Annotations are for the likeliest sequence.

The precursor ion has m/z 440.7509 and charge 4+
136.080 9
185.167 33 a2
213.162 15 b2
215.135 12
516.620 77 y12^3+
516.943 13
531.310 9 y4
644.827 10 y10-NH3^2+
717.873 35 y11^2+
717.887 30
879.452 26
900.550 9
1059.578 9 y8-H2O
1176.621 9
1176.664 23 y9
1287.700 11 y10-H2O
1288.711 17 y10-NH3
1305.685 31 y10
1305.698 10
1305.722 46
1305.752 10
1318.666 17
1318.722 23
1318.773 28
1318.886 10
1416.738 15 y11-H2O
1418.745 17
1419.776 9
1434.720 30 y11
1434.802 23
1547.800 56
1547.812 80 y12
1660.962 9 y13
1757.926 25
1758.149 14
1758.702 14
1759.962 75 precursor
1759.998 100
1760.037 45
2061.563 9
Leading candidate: VILEEVRDFQLRDK, probability 0.90
Mods: none | Molecular formula: C78H130N22O24 | Theoretical neutral mass: 1758.9628 Da | Precursor mass error: +6.6 ppm | Explained intensity: 46% | Bonds covered: 6 of 13 | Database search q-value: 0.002 | Source protein: Sortilin-related receptor (SORL1, Q92673) | Residues: 292-305 | Precursor neutral mass: 1758.974 Da

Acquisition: Sample organism: Homo sapiens. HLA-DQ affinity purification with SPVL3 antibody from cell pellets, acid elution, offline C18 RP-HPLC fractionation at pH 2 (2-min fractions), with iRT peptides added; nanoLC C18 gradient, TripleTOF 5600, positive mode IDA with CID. Sample conditions: run type: fraction series; strain: IHW09063; material: HLA-homozygous B lymphoblastoid cells; medium: RPMI with 15% fetal bovine serum and sodium pyruvate; extract: HLA-DQ-bound peptides (SPVL3 antibody affinity eluate); fraction: RP-HPLC fraction 22. Digestion: none; peptides measured without protease treatment. The instrument was TripleTOF 5600.